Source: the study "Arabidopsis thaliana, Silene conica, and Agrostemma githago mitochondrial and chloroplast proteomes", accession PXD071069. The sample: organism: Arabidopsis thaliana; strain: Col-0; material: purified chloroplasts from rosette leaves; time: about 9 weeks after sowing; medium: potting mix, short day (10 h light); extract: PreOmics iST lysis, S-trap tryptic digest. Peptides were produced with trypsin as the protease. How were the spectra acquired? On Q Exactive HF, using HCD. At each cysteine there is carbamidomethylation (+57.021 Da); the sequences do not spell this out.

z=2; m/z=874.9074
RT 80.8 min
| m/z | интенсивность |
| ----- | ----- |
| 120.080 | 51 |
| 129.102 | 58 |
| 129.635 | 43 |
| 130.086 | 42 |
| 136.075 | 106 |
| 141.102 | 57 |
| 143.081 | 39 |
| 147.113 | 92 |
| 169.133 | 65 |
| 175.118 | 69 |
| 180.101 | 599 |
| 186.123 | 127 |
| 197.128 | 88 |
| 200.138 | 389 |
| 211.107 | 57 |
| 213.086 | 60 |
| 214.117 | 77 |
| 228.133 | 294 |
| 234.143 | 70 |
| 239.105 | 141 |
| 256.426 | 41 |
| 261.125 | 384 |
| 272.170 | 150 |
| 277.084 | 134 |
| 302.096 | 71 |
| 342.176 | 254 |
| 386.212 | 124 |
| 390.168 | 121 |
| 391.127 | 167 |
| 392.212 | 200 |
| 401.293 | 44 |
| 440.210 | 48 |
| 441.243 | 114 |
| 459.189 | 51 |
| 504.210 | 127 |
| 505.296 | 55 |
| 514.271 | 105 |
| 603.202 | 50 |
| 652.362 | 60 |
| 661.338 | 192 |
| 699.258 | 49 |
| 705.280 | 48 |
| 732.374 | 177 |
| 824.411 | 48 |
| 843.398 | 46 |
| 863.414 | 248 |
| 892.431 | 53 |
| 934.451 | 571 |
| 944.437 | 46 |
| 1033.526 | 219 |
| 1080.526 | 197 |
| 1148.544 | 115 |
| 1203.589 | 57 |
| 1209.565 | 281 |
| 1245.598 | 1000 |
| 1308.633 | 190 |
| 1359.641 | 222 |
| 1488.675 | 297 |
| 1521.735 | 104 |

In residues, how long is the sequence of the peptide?
Number of residues: 15.

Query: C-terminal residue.
R (arginine).

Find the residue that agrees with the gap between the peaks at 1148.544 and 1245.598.
Difference 97.054, in line with proline (P) (residue mass 97.053).

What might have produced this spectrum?
IM(ox)ENPDVAMAFQNPR (99%)

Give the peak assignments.
y11 (1245.598), y8 (934.451), b2 (261.125), y13 (1488.675), y7 (863.414), y12 (1359.641), y9 (1033.526), y5 (661.338), y6 (732.374), int M(ox)EN (391.127), y2 (272.170), int M(ox)E (277.084), b4 (504.210), y3 (386.212), b3 (390.168), y10 (1148.544), y4 (514.271), b2-CH4SO (197.128), y1 (175.118), int PD (213.086), imm(F) (120.080), b6-NH3 (699.258), b4-CH4SO (440.210)

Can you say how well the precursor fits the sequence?
With a calculated m/z of 874.9084, the error comes to -1.1 ppm.

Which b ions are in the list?
b2, b3 and b4.

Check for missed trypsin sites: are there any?
Zero missed sites.

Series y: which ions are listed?
y1, y2, y3, y4, y5, y6, y7, y8, y9, y10, y11, y12 and y13.